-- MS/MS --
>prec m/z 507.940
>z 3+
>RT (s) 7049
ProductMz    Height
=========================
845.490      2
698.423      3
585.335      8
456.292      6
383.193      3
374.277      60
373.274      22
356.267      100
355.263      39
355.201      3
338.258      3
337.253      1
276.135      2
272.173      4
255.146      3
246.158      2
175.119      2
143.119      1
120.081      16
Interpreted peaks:
- y(1) +R, 175.12
- y(2) +P, 272.17
- y(4) +AL, 456.29
- y(5) +E, 585.34
- y(6) +L, 698.42
- y(7) +F, 845.49
- y(2)-17, 255.15
- b(4)-18, 383.19
- immonium F, 120.08
Peptide matches:
* ETGIFQFLEALPR at M+1 [0.95]
Modifications: none
Chemical formula: C71H109N17O20
Theoretical neutral mass: 1519.8035 Da
Intensity explained: 17%
Neutral mass: 1520.798 Da (M+1 peak)

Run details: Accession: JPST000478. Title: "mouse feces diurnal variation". Experimental condition: organism: Mus musculus; material: feces. Proteins were subjected to digestion with trypsin. The mass spectrometer used for acquisition was Q Exactive.